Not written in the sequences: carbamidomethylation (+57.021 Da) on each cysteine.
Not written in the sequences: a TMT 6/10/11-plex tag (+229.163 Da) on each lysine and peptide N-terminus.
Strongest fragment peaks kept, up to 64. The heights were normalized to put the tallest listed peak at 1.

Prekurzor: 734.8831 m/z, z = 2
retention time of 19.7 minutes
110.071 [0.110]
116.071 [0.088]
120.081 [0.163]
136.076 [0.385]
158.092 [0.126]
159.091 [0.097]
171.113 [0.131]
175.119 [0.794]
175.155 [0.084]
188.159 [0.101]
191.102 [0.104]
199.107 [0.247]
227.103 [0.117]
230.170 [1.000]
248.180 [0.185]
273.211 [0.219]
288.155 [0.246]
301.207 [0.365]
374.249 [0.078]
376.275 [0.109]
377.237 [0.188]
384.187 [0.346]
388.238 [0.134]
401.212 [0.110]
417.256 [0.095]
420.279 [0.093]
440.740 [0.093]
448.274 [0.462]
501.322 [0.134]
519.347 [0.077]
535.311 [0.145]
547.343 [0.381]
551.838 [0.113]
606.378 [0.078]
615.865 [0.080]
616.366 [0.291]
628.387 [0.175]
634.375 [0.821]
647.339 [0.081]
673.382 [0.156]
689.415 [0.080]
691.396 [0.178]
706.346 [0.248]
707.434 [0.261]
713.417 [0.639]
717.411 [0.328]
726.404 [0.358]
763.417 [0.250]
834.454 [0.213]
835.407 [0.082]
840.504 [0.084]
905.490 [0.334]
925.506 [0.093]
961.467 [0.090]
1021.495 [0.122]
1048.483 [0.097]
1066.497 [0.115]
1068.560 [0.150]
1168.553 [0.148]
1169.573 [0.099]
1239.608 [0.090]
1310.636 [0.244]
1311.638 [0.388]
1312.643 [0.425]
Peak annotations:
- y1+, 175.119
- y3+, 401.212
- y6+, 706.346
- y9+, 1021.495
- y10+, 1168.553
- b1+, 301.207
- b2+, 448.274
- b3+, 535.311
- b4+, 634.375
- b5+, 763.417
- b6+, 834.454
- b7+, 905.490
- b8+, 1068.560
- y1-NH3+, 158.092
- y3-NH3+, 384.187
- b4-H2O+, 616.366
- a1+, 273.211
- a2+, 420.279
- a4+, 606.378
- PE-CO internal, 199.107
- PE internal, 227.103
- immonium F, 120.081
- immonium Y, 136.076
- tag ion, 230.170
Putative IDs:
* AFSVEAAYPER | 99%
Molecular formula: C64[13C]4H102N15[15N]O20 | Calculated mass: 1467.7561 Da | Precursor error: -3.0 ppm | Explained intensity: 52% | Backbone bonds with an ion: 9 of 10 | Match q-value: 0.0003 | Protein match: Protein CR006 P-loop domain-containing protein (D0Y83_00910, A0A5P6NES8) | Residues: 362-372 | Neutral mass: 1467.752 Da | Order taken from the database: P9-E10

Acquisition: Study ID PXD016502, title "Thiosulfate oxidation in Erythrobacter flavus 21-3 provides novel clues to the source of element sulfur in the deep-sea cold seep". Origin (species): Qipengyuania flava. Conditions of this sample: strain: 21-3; genome: CP032228; material: cells; genotype: wild type; medium: 2216E marine broth in artificial seawater. Proteins were digested with trypsin. Acquisition details: instrument Q Exactive Plus, fragmentation HCD.